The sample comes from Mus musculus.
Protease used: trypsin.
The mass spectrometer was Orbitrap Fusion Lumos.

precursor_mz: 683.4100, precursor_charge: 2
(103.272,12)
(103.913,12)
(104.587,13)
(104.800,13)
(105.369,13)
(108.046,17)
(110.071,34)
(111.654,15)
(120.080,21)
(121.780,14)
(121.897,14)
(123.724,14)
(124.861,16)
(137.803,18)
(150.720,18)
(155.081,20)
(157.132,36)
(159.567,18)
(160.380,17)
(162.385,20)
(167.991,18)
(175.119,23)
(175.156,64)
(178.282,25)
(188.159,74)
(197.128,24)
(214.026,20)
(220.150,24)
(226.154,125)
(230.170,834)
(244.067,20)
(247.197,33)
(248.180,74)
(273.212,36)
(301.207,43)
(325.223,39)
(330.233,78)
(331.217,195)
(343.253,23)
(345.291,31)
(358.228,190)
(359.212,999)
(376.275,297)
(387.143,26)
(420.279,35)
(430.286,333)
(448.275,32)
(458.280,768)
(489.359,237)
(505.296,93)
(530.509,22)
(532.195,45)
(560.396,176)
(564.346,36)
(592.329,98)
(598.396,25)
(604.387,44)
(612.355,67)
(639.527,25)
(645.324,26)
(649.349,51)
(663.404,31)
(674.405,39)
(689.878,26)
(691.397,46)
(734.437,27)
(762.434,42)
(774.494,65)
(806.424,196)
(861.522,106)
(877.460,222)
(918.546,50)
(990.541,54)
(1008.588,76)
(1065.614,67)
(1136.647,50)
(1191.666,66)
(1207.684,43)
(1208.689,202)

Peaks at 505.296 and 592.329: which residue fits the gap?
The difference is 87.033, which corresponds to serine (S), residue mass 87.032.

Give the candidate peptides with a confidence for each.
1. (tmt)-AFGSGIDIK(tmt): fairly high

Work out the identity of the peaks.
230.17 tag ion; 376.28 y1; 489.36 y2; 877.46 b7; 861.52 y6; 592.33 b4; 505.30 b3; 1065.61 y8; 774.49 y5; 990.54 b8; 649.35 b5; 918.55 y7; 604.39 y3; 301.21 b1; 762.43 b6; 674.41 parent-H2O^2; 273.21 a1; 420.28 a2; 448.28 b2; 734.44 a6; 120.08 F immonium

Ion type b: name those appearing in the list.
b1, b2, b3, b4, b5, b6, b7 and b8.